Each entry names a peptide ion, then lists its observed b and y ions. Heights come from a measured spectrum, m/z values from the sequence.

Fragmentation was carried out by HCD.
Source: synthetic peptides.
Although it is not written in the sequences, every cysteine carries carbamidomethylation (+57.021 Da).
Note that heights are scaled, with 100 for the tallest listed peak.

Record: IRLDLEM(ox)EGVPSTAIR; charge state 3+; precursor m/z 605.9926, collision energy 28
> m/z: 175.119; i: 1; annotation: y1
> m/z: 270.192; i: 2; annotation: b2
> m/z: 322.690; i: 39; annotation: y6++
> m/z: 359.240; i: 1; annotation: y3
> m/z: 370.719; i: 1; annotation: b6++
> m/z: 372.224; i: 1; annotation: y7++
> m/z: 444.236; i: 8; annotation: b7++
> m/z: 460.288; i: 4; annotation: y4
> m/z: 498.303; i: 4; annotation: b4
> m/z: 508.758; i: 9; annotation: b8++
> m/z: 537.268; i: 13; annotation: b9++
> m/z: 547.320; i: 8; annotation: y5
> m/z: 586.803; i: 2; annotation: b10++
> m/z: 611.388; i: 5; annotation: b5
> m/z: 644.373; i: 100; annotation: y6
> m/z: 740.430; i: 13; annotation: b6
> m/z: 743.441; i: 3; annotation: y7
> m/z: 800.462; i: 6; annotation: y8
> m/z: 887.466; i: 6; annotation: b7
> m/z: 929.505; i: 4; annotation: y9
> m/z: 1016.508; i: 5; annotation: b8
> m/z: 1073.530; i: 26; annotation: b9
> m/z: 1172.598; i: 17; annotation: b10

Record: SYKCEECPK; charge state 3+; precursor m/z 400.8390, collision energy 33
> m/z: 147.113; i: 97; annotation: y1
> m/z: 244.166; i: 96; annotation: y2
> m/z: 251.103; i: 7; annotation: b2
> m/z: 404.196; i: 47; annotation: y3
> m/z: 475.707; i: 54; annotation: y7++
> m/z: 533.239; i: 24; annotation: y4
> m/z: 557.239; i: 13; annotation: y8++
> m/z: 662.281; i: 27; annotation: y5
> m/z: 822.312; i: 100; annotation: y6
> m/z: 950.407; i: 6; annotation: y7

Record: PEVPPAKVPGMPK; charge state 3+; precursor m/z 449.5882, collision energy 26
> m/z: 147.113; i: 7; annotation: y1
> m/z: 227.103; i: 34; annotation: b2
> m/z: 244.166; i: 30; annotation: y2
> m/z: 265.144; i: 21; annotation: y5++
> m/z: 314.678; i: 6; annotation: y6++
> m/z: 326.171; i: 21; annotation: b3
> m/z: 360.208; i: 9; annotation: b7++
> m/z: 375.206; i: 2; annotation: y3
> m/z: 378.725; i: 3; annotation: y7++
> m/z: 409.742; i: 29; annotation: b8++
> m/z: 423.224; i: 9; annotation: b4
> m/z: 432.228; i: 4; annotation: y4
> m/z: 462.770; i: 5; annotation: y9++
> m/z: 486.779; i: 3; annotation: b10++
> m/z: 511.297; i: 70; annotation: y10++
> m/z: 520.277; i: 2; annotation: b5
> m/z: 529.280; i: 100; annotation: y5
> m/z: 552.299; i: 7; annotation: b11++
> m/z: 560.831; i: 16; annotation: y11++
> m/z: 591.314; i: 35; annotation: b6
> m/z: 625.352; i: 12; annotation: y12++
> m/z: 628.349; i: 15; annotation: y6
> m/z: 719.409; i: 10; annotation: b7
> m/z: 756.444; i: 4; annotation: y7
> m/z: 818.477; i: 3; annotation: b8
> m/z: 827.481; i: 3; annotation: y8
> m/z: 924.534; i: 6; annotation: y9

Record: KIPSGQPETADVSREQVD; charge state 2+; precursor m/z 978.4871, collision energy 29
> m/z: 611.351; i: 5; annotation: b6
> m/z: 673.315; i: 6; annotation: y12++
> m/z: 733.348; i: 5; annotation: y6
> m/z: 832.416; i: 11; annotation: y7
> m/z: 857.898; i: 100; annotation: y16++
> m/z: 911.968; i: 4; annotation: b17++
> m/z: 914.440; i: 11; annotation: y17++
> m/z: 947.443; i: 5; annotation: y8
> m/z: 1018.480; i: 5; annotation: y9
> m/z: 1119.528; i: 6; annotation: y10
> m/z: 1124.558; i: 3; annotation: b11
> m/z: 1345.623; i: 25; annotation: y12

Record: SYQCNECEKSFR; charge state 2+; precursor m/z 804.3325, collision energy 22
> m/z: 175.119; i: 13; annotation: y1
> m/z: 251.103; i: 14; annotation: b2
> m/z: 322.187; i: 11; annotation: y2
> m/z: 379.161; i: 13; annotation: b3
> m/z: 409.219; i: 36; annotation: y3
> m/z: 537.314; i: 23; annotation: y4
> m/z: 539.192; i: 7; annotation: b4
> m/z: 615.255; i: 22; annotation: y9++
> m/z: 653.235; i: 5; annotation: b5
> m/z: 666.357; i: 7; annotation: y5
> m/z: 679.285; i: 100; annotation: y10++
> m/z: 760.816; i: 20; annotation: y11++
> m/z: 782.277; i: 11; annotation: b6
> m/z: 826.388; i: 22; annotation: y6
> m/z: 942.308; i: 4; annotation: b7
> m/z: 955.430; i: 11; annotation: y7
> m/z: 1069.473; i: 18; annotation: y8
> m/z: 1071.351; i: 9; annotation: b8
> m/z: 1199.446; i: 7; annotation: b9
> m/z: 1229.504; i: 35; annotation: y9
> m/z: 1286.478; i: 5; annotation: b10
> m/z: 1357.562; i: 9; annotation: y10
> m/z: 1433.546; i: 7; annotation: b11

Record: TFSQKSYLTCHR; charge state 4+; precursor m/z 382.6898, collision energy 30
> m/z: 175.119; i: 33; annotation: y1
> m/z: 249.123; i: 6; annotation: b2
> m/z: 287.132; i: 13; annotation: y4++
> m/z: 312.178; i: 27; annotation: y2
> m/z: 343.674; i: 5; annotation: y5++
> m/z: 427.212; i: 5; annotation: y10+++
> m/z: 472.209; i: 43; annotation: y3
> m/z: 532.769; i: 19; annotation: y8++
> m/z: 573.256; i: 100; annotation: y4
> m/z: 686.340; i: 28; annotation: y5
> m/z: 849.404; i: 16; annotation: y6
> m/z: 936.436; i: 29; annotation: y7

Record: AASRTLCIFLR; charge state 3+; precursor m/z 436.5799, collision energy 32
> m/z: 143.081; i: 10; annotation: b2
> m/z: 175.119; i: 33; annotation: y1
> m/z: 288.203; i: 15; annotation: y2
> m/z: 300.677; i: 1; annotation: b6++
> m/z: 386.215; i: 1; annotation: b4
> m/z: 435.271; i: 41; annotation: y3
> m/z: 487.262; i: 6; annotation: b5
> m/z: 539.813; i: 2; annotation: y8++
> m/z: 548.355; i: 25; annotation: y4
> m/z: 583.329; i: 100; annotation: y9++
> m/z: 600.346; i: 12; annotation: b6
> m/z: 618.848; i: 55; annotation: y10++
> m/z: 708.386; i: 18; annotation: y5
> m/z: 760.377; i: 10; annotation: b7
> m/z: 821.470; i: 3; annotation: y6
> m/z: 922.518; i: 8; annotation: y7

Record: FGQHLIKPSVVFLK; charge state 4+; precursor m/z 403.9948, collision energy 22
> m/z: 147.113; i: 8; annotation: y1
> m/z: 204.136; i: 2; annotation: y3++
> m/z: 205.097; i: 2; annotation: b2
> m/z: 235.611; i: 3; annotation: b4++
> m/z: 253.670; i: 4; annotation: y4++
> m/z: 260.197; i: 5; annotation: y2
> m/z: 292.153; i: 2; annotation: b5++
> m/z: 307.848; i: 1; annotation: b8+++
> m/z: 336.859; i: 1; annotation: b9+++
> m/z: 369.882; i: 1; annotation: b10+++
> m/z: 381.922; i: 1; annotation: y10+++
> m/z: 395.247; i: 8; annotation: y7++
> m/z: 402.905; i: 1; annotation: b11+++
> m/z: 407.265; i: 20; annotation: y3
> m/z: 427.608; i: 7; annotation: y11+++
> m/z: 451.927; i: 1; annotation: b12+++
> m/z: 459.295; i: 3; annotation: y8++
> m/z: 470.215; i: 4; annotation: b4
> m/z: 470.294; i: 4; annotation: y12+++
> m/z: 489.301; i: 100; annotation: y13+++
> m/z: 504.785; i: 2; annotation: b9++
> m/z: 506.334; i: 12; annotation: y4
> m/z: 515.837; i: 3; annotation: y9++
> m/z: 554.319; i: 16; annotation: b10++
> m/z: 572.379; i: 6; annotation: y10++
> m/z: 583.299; i: 2; annotation: b5
> m/z: 603.853; i: 8; annotation: b11++
> m/z: 605.402; i: 1; annotation: y5
> m/z: 640.908; i: 6; annotation: y11++
> m/z: 677.388; i: 6; annotation: b12++
> m/z: 692.434; i: 1; annotation: y6
> m/z: 696.383; i: 7; annotation: b6
> m/z: 789.487; i: 7; annotation: y7
> m/z: 824.478; i: 1; annotation: b7

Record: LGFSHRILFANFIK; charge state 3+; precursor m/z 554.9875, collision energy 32
> m/z: 147.113; i: 47; annotation: y1
> m/z: 171.113; i: 21; annotation: b2
> m/z: 260.197; i: 14; annotation: y2
> m/z: 261.158; i: 5; annotation: y4++
> m/z: 349.690; i: 11; annotation: b6++
> m/z: 406.232; i: 11; annotation: b7++
> m/z: 407.265; i: 4; annotation: y3
> m/z: 426.753; i: 3; annotation: y7++
> m/z: 462.774; i: 4; annotation: b8++
> m/z: 521.308; i: 4; annotation: y4
> m/z: 536.309; i: 3; annotation: b9++
> m/z: 561.345; i: 8; annotation: y9++
> m/z: 571.827; i: 5; annotation: b10++
> m/z: 592.345; i: 8; annotation: y5
> m/z: 628.849; i: 44; annotation: b11++
> m/z: 629.875; i: 23; annotation: y10++
> m/z: 673.391; i: 55; annotation: y11++
> m/z: 698.373; i: 4; annotation: b6
> m/z: 702.383; i: 23; annotation: b12++
> m/z: 739.414; i: 22; annotation: y6
> m/z: 746.925; i: 33; annotation: y12++
> m/z: 775.436; i: 100; annotation: y13++
> m/z: 811.457; i: 8; annotation: b7
> m/z: 852.498; i: 5; annotation: y7
> m/z: 1403.758; i: 3; annotation: b12

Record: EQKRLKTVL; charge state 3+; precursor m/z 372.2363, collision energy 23
> m/z: 132.102; i: 100; annotation: y1
> m/z: 231.170; i: 4; annotation: y2
> m/z: 258.108; i: 2; annotation: b2
> m/z: 365.253; i: 11; annotation: y6++
> m/z: 392.245; i: 3; annotation: b6++
> m/z: 429.300; i: 15; annotation: y7++
> m/z: 442.769; i: 10; annotation: b7++
> m/z: 492.303; i: 72; annotation: b8++
> m/z: 573.397; i: 2; annotation: y5
> m/z: 783.484; i: 3; annotation: b6

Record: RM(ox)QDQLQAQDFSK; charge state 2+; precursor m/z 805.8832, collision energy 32
> m/z: 147.113; i: 56; annotation: y1
> m/z: 234.145; i: 100; annotation: y2
> m/z: 381.213; i: 99; annotation: y3
> m/z: 394.690; i: 13; annotation: b6++
> m/z: 432.202; i: 5; annotation: b3
> m/z: 458.719; i: 13; annotation: b7++
> m/z: 494.237; i: 14; annotation: b8++
> m/z: 496.240; i: 60; annotation: y4
> m/z: 547.229; i: 46; annotation: b4
> m/z: 615.780; i: 16; annotation: b10++
> m/z: 624.299; i: 24; annotation: y5
> m/z: 675.288; i: 29; annotation: b5
> m/z: 695.336; i: 59; annotation: y6
> m/z: 788.372; i: 65; annotation: b6
> m/z: 823.394; i: 17; annotation: y7
> m/z: 916.431; i: 60; annotation: b7
> m/z: 936.479; i: 5; annotation: y8
> m/z: 987.468; i: 32; annotation: b8
> m/z: 1064.537; i: 36; annotation: y9
> m/z: 1115.526; i: 21; annotation: b9
> m/z: 1230.553; i: 54; annotation: b10
> m/z: 1377.622; i: 18; annotation: b11
> m/z: 1464.654; i: 6; annotation: b12

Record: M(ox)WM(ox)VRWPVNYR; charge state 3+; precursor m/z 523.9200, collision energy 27
> m/z: 175.119; i: 5; annotation: y1
> m/z: 324.677; i: 12; annotation: y5++
> m/z: 334.122; i: 9; annotation: b2
> m/z: 338.182; i: 1; annotation: y2
> m/z: 368.667; i: 8; annotation: b5++
> m/z: 417.716; i: 1; annotation: y6++
> m/z: 452.225; i: 25; annotation: y3
> m/z: 461.707; i: 5; annotation: b6++
> m/z: 495.767; i: 29; annotation: y7++
> m/z: 510.233; i: 2; annotation: b7++
> m/z: 545.301; i: 55; annotation: y8++
> m/z: 551.294; i: 13; annotation: y4
> m/z: 618.819; i: 100; annotation: y9++
> m/z: 648.346; i: 36; annotation: y5
> m/z: 711.859; i: 39; annotation: y10++
> m/z: 736.327; i: 6; annotation: b5
> m/z: 834.426; i: 7; annotation: y6
> m/z: 922.406; i: 3; annotation: b6

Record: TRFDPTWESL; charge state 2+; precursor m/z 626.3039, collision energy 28
> m/z: 132.102; i: 28; annotation: y1
> m/z: 219.134; i: 71; annotation: y2
> m/z: 258.156; i: 3; annotation: b2
> m/z: 348.177; i: 5; annotation: y3
> m/z: 359.680; i: 2; annotation: b6++
> m/z: 452.719; i: 7; annotation: b7++
> m/z: 517.241; i: 15; annotation: b8++
> m/z: 520.251; i: 48; annotation: b4
> m/z: 534.256; i: 2; annotation: y4
> m/z: 560.757; i: 8; annotation: b9++
> m/z: 617.304; i: 10; annotation: b5
> m/z: 718.352; i: 69; annotation: b6
> m/z: 732.356; i: 5; annotation: y6
> m/z: 904.431; i: 76; annotation: b7
> m/z: 1033.474; i: 100; annotation: b8
> m/z: 1120.506; i: 16; annotation: b9